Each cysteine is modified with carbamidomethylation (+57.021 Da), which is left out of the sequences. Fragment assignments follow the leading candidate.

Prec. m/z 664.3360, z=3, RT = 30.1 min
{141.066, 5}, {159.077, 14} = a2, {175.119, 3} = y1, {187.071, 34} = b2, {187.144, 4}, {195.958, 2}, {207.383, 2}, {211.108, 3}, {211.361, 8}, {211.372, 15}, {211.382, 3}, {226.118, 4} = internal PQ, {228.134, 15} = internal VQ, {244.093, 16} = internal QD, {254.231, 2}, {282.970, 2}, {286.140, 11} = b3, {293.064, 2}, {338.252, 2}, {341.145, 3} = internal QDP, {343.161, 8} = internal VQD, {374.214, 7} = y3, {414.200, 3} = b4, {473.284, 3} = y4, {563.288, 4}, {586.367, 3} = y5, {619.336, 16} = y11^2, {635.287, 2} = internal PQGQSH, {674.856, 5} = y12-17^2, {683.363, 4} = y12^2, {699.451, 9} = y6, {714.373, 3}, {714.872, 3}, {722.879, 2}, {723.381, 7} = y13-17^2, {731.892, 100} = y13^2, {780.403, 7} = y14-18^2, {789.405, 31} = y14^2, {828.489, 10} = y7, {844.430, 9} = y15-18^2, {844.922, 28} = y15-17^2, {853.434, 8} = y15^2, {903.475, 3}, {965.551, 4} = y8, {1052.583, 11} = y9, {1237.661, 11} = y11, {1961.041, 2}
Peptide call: GEVQDPQGQSHELLVQAR (confidence 99%)
Mods: none | Elemental formula: C83H135N27O30 | Precursor error: -0.3 ppm | Explained intensity: 85% | Bond coverage: 14 of 17 | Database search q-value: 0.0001 | Species: Synechocystis sp. | Measured neutral mass: 1989.986 Da

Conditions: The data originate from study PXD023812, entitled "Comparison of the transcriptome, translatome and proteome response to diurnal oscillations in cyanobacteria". Taxon: Synechocystis sp. PCC 6803 substr. GT-I. Recorded for this sample: strain: PCC 6803 substrain GT-I; material: cells; medium: BG-11; setting: turbidostat photobioreactor, artificial day-night light regime, 7% CO2. Peptides were generated by digestion with trypsin. Which instrument and fragmentation? Q Exactive HF and HCD.